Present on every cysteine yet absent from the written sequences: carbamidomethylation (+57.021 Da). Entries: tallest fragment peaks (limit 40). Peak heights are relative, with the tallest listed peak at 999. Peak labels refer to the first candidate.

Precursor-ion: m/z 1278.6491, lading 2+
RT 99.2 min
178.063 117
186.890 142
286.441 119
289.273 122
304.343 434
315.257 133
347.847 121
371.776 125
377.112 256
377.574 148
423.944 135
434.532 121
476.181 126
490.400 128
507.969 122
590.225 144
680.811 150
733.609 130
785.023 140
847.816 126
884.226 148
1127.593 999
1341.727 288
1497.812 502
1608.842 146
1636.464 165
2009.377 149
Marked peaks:
1127.593,y10
1341.727,y12
1497.812,y14
377.112,b3
476.181,b4
590.225,b5
1608.842,y15-NH3
Call: TCDVNLDIQGVTLPEDLENGLLK (prob. 0.90)
Modifications: only the fixed ones
Molecular formula: C109H182N28O40S
Matched intensity: 45%
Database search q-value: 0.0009
Observed mass: 2555.284 Da
Residues the ladder does not order: T1-D3, L6-Q9, G10-V11, T12-L13, P14-K23

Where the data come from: Proteins were proteolysed with trypsin. Acquired on Q Exactive.